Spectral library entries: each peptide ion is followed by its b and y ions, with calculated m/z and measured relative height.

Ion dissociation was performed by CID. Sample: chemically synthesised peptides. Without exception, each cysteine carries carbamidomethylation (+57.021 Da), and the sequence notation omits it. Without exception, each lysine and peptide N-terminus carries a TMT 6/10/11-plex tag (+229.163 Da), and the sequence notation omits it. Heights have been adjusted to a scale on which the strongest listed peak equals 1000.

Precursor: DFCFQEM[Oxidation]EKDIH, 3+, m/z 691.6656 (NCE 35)
269.161  140 y2
345.197  47 b1
384.188  23 y3
492.266  23 b2
509.265  70 y6²⁺
637.816  23 y8²⁺
652.296  186 b3
741.446  47 y4
799.365  140 b4
845.404  47 b9²⁺
864.900  47 y11²⁺
870.488  512 y5
902.918  698 b10²⁺
927.423  698 b5
959.460  1000 b11²⁺
1056.466  93 b6

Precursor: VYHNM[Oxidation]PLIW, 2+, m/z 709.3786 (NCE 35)
318.181  30 y2
329.239  80 b1
372.206  40 b4²⁺
445.723  220 b5²⁺
463.731  40 y7²⁺
492.302  120 b2
494.250  60 b6²⁺
528.318  170 y4
550.792  950 b7²⁺
607.334  1000 b8²⁺
629.361  70 b3
675.353  20 y5
743.404  50 b4
789.396  10 y6
890.439  260 b5
926.455  190 y7
1089.519  70 y8
1100.576  20 b7

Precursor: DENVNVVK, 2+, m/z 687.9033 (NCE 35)
344.731  40 y4²⁺
345.197  470 b1
376.276  1000 y1
474.240  490 b2
475.344  890 y2
574.413  310 y3
588.283  790 b3
787.524  300 y5
801.394  620 b5
900.462  890 b6
901.567  750 y6
999.531  760 b7
1030.609  400 y7

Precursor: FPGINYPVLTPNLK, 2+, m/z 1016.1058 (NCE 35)
376.276  212 y1
377.239  394 b1
474.291  51 b2
489.360  1000 y2
531.313  121 b3
555.858  10 y8²⁺
603.403  10 y3
637.390  242 y9²⁺
644.397  192 b4
694.411  20 y10²⁺
700.456  131 y4
750.953  20 y11²⁺
758.440  455 b5
801.503  61 y5
914.587  51 y6
921.503  858 b6
1018.556  10 b7
1110.708  121 y8
1117.624  242 b8
1230.708  344 b9
1273.772  40 y9
1331.756  485 b10
1387.815  30 y10
1542.852  40 b12
1654.973  111 y13
1655.936  737 b13